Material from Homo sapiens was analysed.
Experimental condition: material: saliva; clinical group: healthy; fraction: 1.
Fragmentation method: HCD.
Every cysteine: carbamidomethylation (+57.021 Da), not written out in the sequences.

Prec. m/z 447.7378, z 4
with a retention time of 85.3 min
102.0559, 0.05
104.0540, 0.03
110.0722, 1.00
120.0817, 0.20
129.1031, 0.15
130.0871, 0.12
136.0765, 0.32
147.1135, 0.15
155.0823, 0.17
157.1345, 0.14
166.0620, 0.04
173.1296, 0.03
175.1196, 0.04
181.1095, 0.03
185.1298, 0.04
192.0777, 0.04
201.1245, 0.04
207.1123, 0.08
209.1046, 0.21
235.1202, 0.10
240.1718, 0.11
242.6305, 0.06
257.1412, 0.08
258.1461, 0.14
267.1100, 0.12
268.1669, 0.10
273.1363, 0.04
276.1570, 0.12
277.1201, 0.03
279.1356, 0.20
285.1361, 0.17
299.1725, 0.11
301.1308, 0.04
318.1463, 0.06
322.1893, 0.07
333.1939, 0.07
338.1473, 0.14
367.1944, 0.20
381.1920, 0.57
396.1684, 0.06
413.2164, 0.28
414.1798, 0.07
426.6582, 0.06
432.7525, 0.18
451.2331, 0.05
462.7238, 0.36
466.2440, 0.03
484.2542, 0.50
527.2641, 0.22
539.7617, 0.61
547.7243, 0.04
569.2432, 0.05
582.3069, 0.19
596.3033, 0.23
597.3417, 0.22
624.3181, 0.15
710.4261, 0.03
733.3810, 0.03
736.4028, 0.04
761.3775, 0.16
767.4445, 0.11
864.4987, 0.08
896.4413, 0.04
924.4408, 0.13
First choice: HFELPHYPGLLAHQ[Deamidated]K
ID confidence: 0.99
Could also be: nothing close
Chemical formula: C85H122N22O21; Calculated mass: 1786.9155 Da; Precursor error: +3.7 ppm; Matched intensity: 87%; Species: Homo sapiens
Fragment annotation:
102.0559	immonium E
110.0722	immonium H
120.0817	immonium F
129.1031	y1-H2O+
130.0871	y1-NH3+
136.0765	immonium Y
147.1135	y1+
155.0823	int(PG)
157.1345	int(LA-CO)
181.1095	int(AH-CO)
185.1298	int(LA)
207.1123	y3++
209.1046	int(AH)
235.1202	int(PH)
242.6305	y4++
257.1412	a2+
258.1461	y2-H2O+
267.1100	int(HQ[Deamidated])
268.1669	int(PGL)
273.1363	int(HY-CO)
276.1570	y2+
277.1201	int(FE)
285.1361	b2+
299.1725	y5++
301.1308	int(HY)
318.1463	int(YPG)
322.1893	int(LAH)
338.1473	int(AHQ[Deamidated])
381.1920	b6++
396.1684	b3-H2O+
413.2164	y3+
414.1798	b3+
432.7525	y8++
451.2331	int(LAHQ[Deamidated])
462.7238	b7++
466.2440	y4-H2O+
484.2542	y4+
527.2641	b4+
539.7617	b9++
596.3033	b10++
597.3417	y5+
624.3181	b5+
710.4261	y6+
733.3810	a6+
761.3775	b6+
767.4445	y7+
864.4987	y8+
896.4413	a7+
924.4408	b7+